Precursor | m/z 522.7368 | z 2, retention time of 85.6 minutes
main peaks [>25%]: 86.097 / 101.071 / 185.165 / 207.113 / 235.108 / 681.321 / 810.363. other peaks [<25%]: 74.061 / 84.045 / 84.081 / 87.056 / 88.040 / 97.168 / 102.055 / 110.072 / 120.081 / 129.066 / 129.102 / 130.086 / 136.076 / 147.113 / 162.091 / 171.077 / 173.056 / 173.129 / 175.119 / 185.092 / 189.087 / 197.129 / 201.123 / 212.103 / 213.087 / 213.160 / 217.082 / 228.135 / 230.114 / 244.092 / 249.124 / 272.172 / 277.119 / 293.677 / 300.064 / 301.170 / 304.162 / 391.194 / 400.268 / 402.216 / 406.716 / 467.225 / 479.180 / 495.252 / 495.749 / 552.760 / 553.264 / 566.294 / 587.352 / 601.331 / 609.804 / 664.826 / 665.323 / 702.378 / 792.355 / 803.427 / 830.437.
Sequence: SFEDVYER
Estimated confidence: near certain, 99%
Calculated monoisotopic mass: 1043.4560 Da
Precursor error: +2.9 ppm
Intensity explained: 45%
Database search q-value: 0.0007
Measured neutral mass: 1043.459 Da
Residues whose order the peaks leave open: S1-F2
Peak labels:
| m/z | ion |
|---|---|
| 175.12 | y1 |
| 304.16 | y2 |
| 467.23 | y3 |
| 566.29 | y4 |
| 681.32 | y5 |
| 810.36 | y6 |
| 235.11 | b2 |
| 479.18 | b4 |
| 792.36 | y6-H2O |
| 207.11 | a2 |
| 249.12 | int(FE-CO) |
| 277.12 | int(FE) |
| 84.05 | imm E-H2O |
| 88.04 | imm D |
| 102.06 | imm E |
| 120.08 | imm F |
| 136.08 | imm Y |
Likely also present: LVQTPLTDR/2 at m/z 521.80, with b2 213.16, y3 391.19, y5 601.33, y6 702.38, y7 830.44

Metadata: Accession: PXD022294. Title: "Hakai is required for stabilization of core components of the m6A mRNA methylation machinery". Sample organism: Drosophila melanogaster. The sample: strain: S2R+; material: cells; genotype: control knockdown (lacZ dsRNA). The peptides come from proteins digested with trypsin. The measurements used Q Exactive Plus as the mass spectrometer and HCD for fragmentation.